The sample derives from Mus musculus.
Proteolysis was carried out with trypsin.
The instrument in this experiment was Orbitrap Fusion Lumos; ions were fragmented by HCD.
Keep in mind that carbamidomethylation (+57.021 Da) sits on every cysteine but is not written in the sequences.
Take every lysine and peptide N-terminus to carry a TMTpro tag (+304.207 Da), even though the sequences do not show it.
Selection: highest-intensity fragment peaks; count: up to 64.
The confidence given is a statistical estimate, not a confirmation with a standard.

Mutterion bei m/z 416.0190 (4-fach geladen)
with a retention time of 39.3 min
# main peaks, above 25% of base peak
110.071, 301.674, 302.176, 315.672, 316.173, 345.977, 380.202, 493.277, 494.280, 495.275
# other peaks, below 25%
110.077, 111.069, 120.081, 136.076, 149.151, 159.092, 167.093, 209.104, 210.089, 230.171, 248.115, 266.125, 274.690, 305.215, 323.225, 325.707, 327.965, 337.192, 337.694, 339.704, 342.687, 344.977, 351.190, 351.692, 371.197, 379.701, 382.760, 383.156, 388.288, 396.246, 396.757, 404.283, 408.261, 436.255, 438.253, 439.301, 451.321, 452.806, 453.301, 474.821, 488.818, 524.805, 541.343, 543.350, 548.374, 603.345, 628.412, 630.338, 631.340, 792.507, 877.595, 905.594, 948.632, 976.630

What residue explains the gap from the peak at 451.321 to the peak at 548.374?
The difference is 97.053, which corresponds to proline (P), residue mass 97.053.

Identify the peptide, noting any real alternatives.
1) RLAFIAHPK, confident, 99%

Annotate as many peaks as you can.
451.321 is y1; 548.374 is y2; 274.690 is y2^2; 323.225 is b3^2; 792.507 is b4; 396.757 is b4^2; 905.594 is b5; 453.301 is b5^2; 976.630 is b6; 488.818 is b6^2; 628.412 is b3-NH3; 877.595 is a5; 948.632 is a6; 110.071 is immonium H; 120.081 is immonium F; 305.215 is cleaved tag

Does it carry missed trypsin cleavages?
The count is 1, after R1.

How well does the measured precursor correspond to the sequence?
The calculated m/z comes out at 416.0181, for an error of +2.1 ppm.

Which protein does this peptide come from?
Large ribosomal subunit protein eL29 (Rpl29, P47915), residues 93 to 101 (shared; other genes: 1).